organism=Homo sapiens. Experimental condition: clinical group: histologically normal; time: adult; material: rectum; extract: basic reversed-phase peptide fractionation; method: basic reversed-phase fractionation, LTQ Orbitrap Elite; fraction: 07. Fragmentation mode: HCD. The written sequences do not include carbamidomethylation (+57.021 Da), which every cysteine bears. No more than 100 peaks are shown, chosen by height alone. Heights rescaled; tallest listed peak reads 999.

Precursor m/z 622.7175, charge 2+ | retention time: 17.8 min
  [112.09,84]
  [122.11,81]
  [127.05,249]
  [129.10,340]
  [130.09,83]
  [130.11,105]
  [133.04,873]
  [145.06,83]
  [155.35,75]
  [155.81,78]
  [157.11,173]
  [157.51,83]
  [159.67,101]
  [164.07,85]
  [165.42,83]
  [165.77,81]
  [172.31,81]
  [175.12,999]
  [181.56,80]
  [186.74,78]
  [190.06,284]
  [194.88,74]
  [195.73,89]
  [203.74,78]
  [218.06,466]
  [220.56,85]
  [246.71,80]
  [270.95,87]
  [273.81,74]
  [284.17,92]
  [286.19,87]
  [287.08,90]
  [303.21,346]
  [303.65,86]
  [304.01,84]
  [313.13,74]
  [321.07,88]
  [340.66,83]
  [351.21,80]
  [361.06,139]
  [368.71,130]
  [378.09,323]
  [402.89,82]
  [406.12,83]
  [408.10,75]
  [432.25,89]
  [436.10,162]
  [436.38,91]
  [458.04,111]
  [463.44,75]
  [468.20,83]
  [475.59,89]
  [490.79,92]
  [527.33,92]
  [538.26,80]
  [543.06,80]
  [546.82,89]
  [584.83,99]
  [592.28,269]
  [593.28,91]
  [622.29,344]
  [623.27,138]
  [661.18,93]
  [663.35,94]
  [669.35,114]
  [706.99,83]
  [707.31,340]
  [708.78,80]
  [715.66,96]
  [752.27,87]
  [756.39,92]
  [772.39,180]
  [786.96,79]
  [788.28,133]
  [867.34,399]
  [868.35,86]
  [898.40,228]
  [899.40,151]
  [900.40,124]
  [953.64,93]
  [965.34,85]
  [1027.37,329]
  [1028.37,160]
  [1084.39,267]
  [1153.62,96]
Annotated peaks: 175.12 [y1 +R]; 303.21 [y2 +K]; 432.25 [y3 +E]; 592.28 [y4 +C]; 707.31 [y5 +D]; 867.34 [y6 +C]; 1027.37 [y7 +C]; 1084.39 [y8 +G]; 218.06 [b2 +CG]; 378.09 [b3 +C]; 157.11 [y1-H2O]; 286.19 [y2-NH3]; 133.04 [a1]; 190.06 [a2]; 321.07 [int. CC]; 436.10 [int. CCD]; 112.09 [immonium R-NH3]; 593.28 [y4 13C]; 868.35 [y6 13C]; 1028.37 [y7 13C]
Suggested sequence: CGCCDCEKR
Reliability: very high, 99%
Other possibilities: none
PTMs: only the fixed ones
Molecular formula: C43H73N17O18S4
Error: +0.2 ppm
Share of listed intensity explained: 47%
Cleavages seen: 8 of 8
Species: Homo sapiens
Observed mass: 1243.420 Da
Order taken from the database: none